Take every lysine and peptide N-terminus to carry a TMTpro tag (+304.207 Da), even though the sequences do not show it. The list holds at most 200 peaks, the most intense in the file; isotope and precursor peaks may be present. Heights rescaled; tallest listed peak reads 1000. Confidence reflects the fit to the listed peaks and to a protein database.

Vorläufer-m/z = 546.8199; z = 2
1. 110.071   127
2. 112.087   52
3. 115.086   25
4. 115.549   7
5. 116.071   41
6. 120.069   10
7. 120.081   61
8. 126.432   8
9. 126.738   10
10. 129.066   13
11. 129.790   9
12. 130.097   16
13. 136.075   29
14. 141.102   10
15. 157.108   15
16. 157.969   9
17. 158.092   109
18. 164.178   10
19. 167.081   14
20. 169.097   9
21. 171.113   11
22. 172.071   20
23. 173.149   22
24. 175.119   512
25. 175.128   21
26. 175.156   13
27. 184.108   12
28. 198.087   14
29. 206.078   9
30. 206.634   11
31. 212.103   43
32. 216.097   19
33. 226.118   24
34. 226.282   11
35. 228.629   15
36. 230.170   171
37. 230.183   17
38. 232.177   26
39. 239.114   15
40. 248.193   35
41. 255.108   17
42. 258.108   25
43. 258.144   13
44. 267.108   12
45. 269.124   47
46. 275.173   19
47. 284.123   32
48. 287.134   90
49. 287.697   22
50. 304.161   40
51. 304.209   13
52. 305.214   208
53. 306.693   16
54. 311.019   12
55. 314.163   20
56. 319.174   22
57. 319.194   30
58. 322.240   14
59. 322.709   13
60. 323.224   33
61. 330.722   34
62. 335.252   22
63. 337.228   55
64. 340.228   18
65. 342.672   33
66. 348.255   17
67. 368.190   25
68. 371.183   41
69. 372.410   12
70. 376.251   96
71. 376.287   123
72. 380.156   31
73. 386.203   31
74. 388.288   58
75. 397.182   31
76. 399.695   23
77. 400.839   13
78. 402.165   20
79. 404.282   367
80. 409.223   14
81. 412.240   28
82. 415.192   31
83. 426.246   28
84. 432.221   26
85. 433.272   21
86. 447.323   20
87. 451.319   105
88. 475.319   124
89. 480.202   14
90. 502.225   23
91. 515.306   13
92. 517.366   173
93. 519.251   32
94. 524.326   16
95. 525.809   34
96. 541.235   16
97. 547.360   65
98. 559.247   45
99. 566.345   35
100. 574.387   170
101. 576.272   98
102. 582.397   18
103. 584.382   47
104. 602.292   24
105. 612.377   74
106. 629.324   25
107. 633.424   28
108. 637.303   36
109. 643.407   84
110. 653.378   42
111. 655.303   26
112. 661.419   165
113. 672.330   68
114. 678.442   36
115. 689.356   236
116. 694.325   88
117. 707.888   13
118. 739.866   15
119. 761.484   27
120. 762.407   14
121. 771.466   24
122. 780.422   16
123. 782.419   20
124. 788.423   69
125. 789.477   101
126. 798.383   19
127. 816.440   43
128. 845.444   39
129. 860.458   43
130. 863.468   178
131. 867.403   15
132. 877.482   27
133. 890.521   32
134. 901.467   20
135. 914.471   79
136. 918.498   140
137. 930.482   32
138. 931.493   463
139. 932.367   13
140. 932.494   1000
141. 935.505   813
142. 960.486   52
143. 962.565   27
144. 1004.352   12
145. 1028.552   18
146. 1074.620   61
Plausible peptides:
1) VLGSQER, high, 99%
Calculated mass: 1091.6260 Da; Precursor mass error: -0.7 ppm; Explained intensity: 32%; Bond coverage: 6 of 6; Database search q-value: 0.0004; Protein match: 182 kDa tankyrase-1-binding protein (Tnks1bp1, P58871)
Fragment matches:
112.087  Imm-R-NH3
157.108  y(1)-H2O
158.092  y(1)-NH3
175.119  y(1)
258.144  internal LGS
287.134  y(2)-NH3
304.161  y(2)
305.214  intact tag
376.287  a(1)
386.203  internal LGSQ
404.282  b(1)
415.192  y(3)-NH3
432.221  y(3)
502.225  y(4)-NH3
517.366  b(2)
519.251  y(4)
559.247  y(5)-NH3
574.387  b(3)
576.272  y(5)
633.424  a(4)
643.407  b(4)-H2O
661.419  b(4)
672.330  y(6)-NH3
689.356  y(6)
761.484  a(5)
771.466  b(5)-H2O
789.477  b(5)

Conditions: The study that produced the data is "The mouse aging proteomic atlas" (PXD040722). organism=Mus musculus. Sample conditions: strain: C57BL/6J; genotype: wild type; mixed in run: ages 6, 15, 24 and 30 months. The protease here was trypsin. Spectra were acquired on Orbitrap Fusion Lumos.